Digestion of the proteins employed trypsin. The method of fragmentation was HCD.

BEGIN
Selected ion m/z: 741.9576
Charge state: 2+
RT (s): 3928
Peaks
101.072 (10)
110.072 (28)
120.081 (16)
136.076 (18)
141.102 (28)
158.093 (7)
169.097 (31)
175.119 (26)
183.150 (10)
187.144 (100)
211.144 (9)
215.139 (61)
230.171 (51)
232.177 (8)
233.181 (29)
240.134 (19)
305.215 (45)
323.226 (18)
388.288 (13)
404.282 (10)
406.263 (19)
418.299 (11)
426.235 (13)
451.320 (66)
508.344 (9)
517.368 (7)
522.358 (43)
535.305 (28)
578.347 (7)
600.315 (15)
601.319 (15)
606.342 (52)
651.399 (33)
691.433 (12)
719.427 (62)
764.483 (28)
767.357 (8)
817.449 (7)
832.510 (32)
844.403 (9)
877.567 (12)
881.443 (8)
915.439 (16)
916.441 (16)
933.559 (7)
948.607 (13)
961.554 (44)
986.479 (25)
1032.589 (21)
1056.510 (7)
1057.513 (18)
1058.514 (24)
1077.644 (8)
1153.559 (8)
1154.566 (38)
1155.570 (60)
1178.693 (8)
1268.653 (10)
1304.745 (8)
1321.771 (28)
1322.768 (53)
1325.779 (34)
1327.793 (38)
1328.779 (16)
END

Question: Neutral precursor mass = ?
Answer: From (m/z − 1.00728) × 2 we get 1481.901 Da.

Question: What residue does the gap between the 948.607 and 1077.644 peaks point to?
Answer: The separation is 129.037, consistent with glutamate (E) at residue mass 129.043.

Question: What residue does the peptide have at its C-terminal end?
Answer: Lysine, K.

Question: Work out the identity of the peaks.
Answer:
ion	m/z
y1	451.32
y2	522.36
y3	651.40
y4	764.48
y5	877.57
y6	948.61
y7	1077.64
b1	406.26
b2	535.31
b3	606.34
b4	719.43
b5	832.51
b6	961.55
b7	1032.59
a3	578.35
a4	691.43
a6	933.56
cleaved tag	305.22

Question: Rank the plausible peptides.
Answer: (+304.21)-TEALLEAK(+304.21)
Est. probability: 99%

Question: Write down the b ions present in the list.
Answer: b1, b2, b3, b4, b5, b6 and b7.

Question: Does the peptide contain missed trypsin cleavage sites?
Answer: Zero missed sites.